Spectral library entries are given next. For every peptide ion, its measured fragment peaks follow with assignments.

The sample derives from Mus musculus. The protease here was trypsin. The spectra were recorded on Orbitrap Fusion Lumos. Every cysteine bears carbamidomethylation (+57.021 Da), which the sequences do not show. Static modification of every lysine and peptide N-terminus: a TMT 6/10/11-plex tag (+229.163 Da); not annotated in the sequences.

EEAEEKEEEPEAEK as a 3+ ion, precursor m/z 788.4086
156.123; 38 / 173.150; 75 / 175.157; 43 / 176.160; 79
186.153; 63 / 188.160; 102 / 199.108; 38 int(EP-28) / 227.103; 56 int(EP)
230.171; 999 whole tag / 298.141; 44 int(PEA) / 331.219; 142 a1 / 359.214; 226 b1
376.277; 300 y1 / 460.262; 97 a2 / 487.309; 39 y2-18 / 488.257; 249 b2
505.320; 122 y2 / 531.299; 43 a3 / 559.294; 132 b3 / 573.825; 44
576.357; 254 y3 / 587.823; 66 b6^2 / 638.347; 78 / 652.344; 100 b7^2
660.342; 69 a4 / 688.337; 192 b4 / 702.868; 107 / 705.400; 73 y4
716.866; 149 b8^2 / 767.390; 124 / 767.891; 142 / 773.924; 44 y9^2
774.425; 53 y9^2 13C / 781.387; 170 b9^2 / 781.889; 189 b9^2 13C / 782.740; 50 precursor-17^3
802.453; 544 y5 / 817.379; 179 b5 / 834.406; 78 / 880.939; 53
894.435; 63 b11^2 / 894.937; 95 b11^2 13C / 913.485; 42 y6-18 / 930.456; 39
931.495; 79 y6 / 938.987; 48 / 945.474; 44 / 994.978; 50
1003.500; 55 / 1017.512; 38 / 1060.537; 62 y7 / 1068.029; 49
1074.516; 40 / 1094.540; 47 / 1103.046; 47 / 1103.547; 182
1146.554; 48 / 1149.564; 40 / 1189.580; 54 y8 / 1275.599; 51
1278.605; 42 / 1404.641; 58 / 1405.641; 58 / 1407.650; 56
Certainty: 0.99

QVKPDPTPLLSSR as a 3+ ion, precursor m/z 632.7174
120.081; 38 / 136.076; 48 / 158.093; 31 y1-17 / 173.150; 43
175.119; 177 y1 / 175.157; 34 / 176.160; 42 / 183.149; 41 int(PL-28)
186.153; 37 / 188.160; 81 / 211.145; 88 int(PL) / 230.171; 839 whole tag
245.125; 28 y2-17 / 248.181; 173 / 315.260; 39 / 324.229; 44 int(PLL)
330.235; 87 a1 / 343.255; 28 / 358.229; 222 b1 / 365.239; 96
376.276; 172 / 386.261; 43 / 393.234; 187 / 393.784; 74
407.782; 170 b3^2 / 409.246; 35 int(PTPL) / 429.303; 43 a2 / 447.313; 71
457.298; 130 b2 / 464.821; 29 / 474.325; 26 / 477.829; 61
499.345; 37 / 512.308; 45 / 513.317; 46 / 513.822; 953 b5^2
540.303; 78 / 561.357; 77 / 590.857; 28 / 600.808; 36
603.868; 58 b7-18^2 / 612.873; 72 b7^2 / 655.379; 47 y6-17 / 657.430; 47
659.438; 36 / 669.414; 46 int(VKPD) / 672.405; 113 y6 / 703.365; 53
703.944; 31 / 717.941; 43 b9^2 / 724.420; 59 / 787.395; 29
797.474; 35 / 817.409; 59 / 826.479; 113 / 852.495; 111 y8-18
868.511; 74 / 869.510; 124 / 870.506; 999 y8 / 1034.552; 43
1082.584; 88 y10 / 1105.587; 26 / 1106.589; 139 / 1109.599; 108
Certainty: 0.99

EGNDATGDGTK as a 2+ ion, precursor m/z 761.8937
146.652; 82 / 158.092; 124 / 159.077; 120 / 175.119; 727
199.144; 69 / 213.088; 88 / 230.170; 999 whole tag / 230.842; 67
257.161; 169 / 262.687; 62 / 269.161; 71 / 276.077; 76
331.219; 146 a1 / 359.214; 162 b1 / 371.156; 289 / 376.276; 254 y1
385.803; 80 / 389.167; 143 / 419.515; 65 / 452.214; 97
456.256; 96 / 470.224; 114 / 474.303; 173 / 493.421; 71
534.345; 534 y3 / 552.419; 78 / 632.347; 121 y4-17 / 645.304; 648 b4
700.328; 217 / 706.394; 81 y5 / 743.406; 128 / 744.171; 80
807.442; 97 y6 / 813.230; 94 / 816.595; 89 / 831.735; 85
878.479; 128 y7 / 989.439; 233 b8 / 989.647; 88 / 1164.566; 131 y10
1364.653; 135 / 1365.644; 222 / 1433.373; 84
Certainty: 0.99